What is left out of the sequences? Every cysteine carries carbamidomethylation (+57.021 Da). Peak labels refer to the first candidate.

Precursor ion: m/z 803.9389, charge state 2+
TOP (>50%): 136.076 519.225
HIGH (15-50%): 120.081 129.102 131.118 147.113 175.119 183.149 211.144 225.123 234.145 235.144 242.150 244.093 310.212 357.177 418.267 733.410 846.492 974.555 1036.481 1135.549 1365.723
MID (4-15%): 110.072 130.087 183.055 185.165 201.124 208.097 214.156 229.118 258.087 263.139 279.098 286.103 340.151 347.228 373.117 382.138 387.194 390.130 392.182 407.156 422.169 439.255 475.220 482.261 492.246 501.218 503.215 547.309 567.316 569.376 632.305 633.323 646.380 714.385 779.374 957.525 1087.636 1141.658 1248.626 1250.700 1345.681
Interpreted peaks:
136.076	imm. Y
242.150	b2
357.177	b3
733.410	y7
846.492	y8
225.123	b2-NH3
234.145	y2
147.113	y1
129.102	y1-H2O
1365.723	y12
974.555	y9
418.267	y4
1087.636	y10
547.309	y5
407.156	int QDY
957.525	y9-NH3
392.182	int DYL
646.380	y6
633.323	b5
503.215	b4-NH3
1250.700	y11
347.228	y3
130.087	y1-NH3
340.151	b3-NH3
214.156	a2
Candidates, best first:
1. IQDYLQLSVEALSK, probability 99%
Modified residues: none; Precursor mass error: +1.2 ppm; Intensity explained: 43%; Cleavages seen: 12 of 13; Precursor neutral mass: 1605.863 Da; Residues the ladder does not order: I1-Q2

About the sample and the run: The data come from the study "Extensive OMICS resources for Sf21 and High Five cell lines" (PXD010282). Species in the dataset: Spodoptera frugiperda and Trichoplusia ni. Cleavage enzyme: trypsin. Multiply charged fragments may be listed at their singly charged m/z, since the data were charge-deconvoluted.